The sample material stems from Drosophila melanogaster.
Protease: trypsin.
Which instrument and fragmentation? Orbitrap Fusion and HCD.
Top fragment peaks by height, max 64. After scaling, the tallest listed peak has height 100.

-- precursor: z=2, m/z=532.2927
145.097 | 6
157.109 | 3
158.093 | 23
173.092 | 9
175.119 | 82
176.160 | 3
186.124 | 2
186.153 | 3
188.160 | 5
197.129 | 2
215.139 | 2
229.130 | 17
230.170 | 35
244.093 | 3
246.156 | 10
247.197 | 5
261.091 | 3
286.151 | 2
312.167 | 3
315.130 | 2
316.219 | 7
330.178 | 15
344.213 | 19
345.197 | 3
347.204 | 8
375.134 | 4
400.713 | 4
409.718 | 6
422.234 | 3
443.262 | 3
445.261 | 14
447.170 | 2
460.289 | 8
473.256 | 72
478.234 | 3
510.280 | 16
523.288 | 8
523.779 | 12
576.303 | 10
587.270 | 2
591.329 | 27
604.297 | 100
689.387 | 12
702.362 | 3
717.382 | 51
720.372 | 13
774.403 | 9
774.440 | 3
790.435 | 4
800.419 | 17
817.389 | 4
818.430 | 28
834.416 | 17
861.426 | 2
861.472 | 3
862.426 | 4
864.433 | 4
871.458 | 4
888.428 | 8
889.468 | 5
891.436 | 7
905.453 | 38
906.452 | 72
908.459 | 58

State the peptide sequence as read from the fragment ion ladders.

The precursor at m/z 532.2927 with charge 2+ has a neutral mass of 1062.571 Da.

In the y series, reading runs from the C-terminus and begins at water plus a proton (19.018):
y1 175.119: +156.101 = R
y2 246.156: +71.037 = A
y3 347.204: +101.048 = T
y4 460.289: +113.085 = L/I
y5 591.329: +131.040 = M
y6 720.372: +129.043 = E
Last y -> MH+ (whole peptide): 343.21 = N with the terminal +229.16

In the b series, reading runs from the N-terminus and begins at a proton (1.007):
b1 344.213: +343.206 = N with the terminal +229.16
b2 473.256: +129.043 = E
b3 604.297: +131.041 = M
b4 717.382: +113.085 = L/I
b5 818.430: +101.048 = T
b6 889.468: +71.038 = A
Subtracting water and the last b ion from MH+: 156.10 = R

The matching sequence is (tmt)-NEMITAR, which has a calculated mass of 1062.569 Da. These steps cannot tell L from I.

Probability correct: 99%
Fragment ions: 145.097 is internal TA-CO | 157.109 is y1-H2O | 158.093 is y1-NH3 | 173.092 is internal TA | 175.119 is y1 | 197.129 is internal IT-H2O | 215.139 is internal IT | 229.130 is y2-NH3 | 230.170 is tag ion | 246.156 is y2 | 261.091 is internal EM | 316.219 is a1 | 330.178 is y3-NH3 | 344.213 is b1 | 347.204 is y3 | 443.262 is y4-NH3 | 445.261 is a2 | 460.289 is y4 | 473.256 is b2 | 523.288 is prec-H2O^2 | 523.779 is prec-NH3^2 | 576.303 is a3 | 587.270 is b3-NH3 | 591.329 is y5 | 604.297 is b3 | 689.387 is a4 | 702.362 is y6-H2O | 717.382 is b4 | 720.372 is y6 | 790.435 is a5 | 800.419 is b5-H2O | 818.430 is b5 | 861.472 is a6 | 871.458 is b6-H2O | 889.468 is b6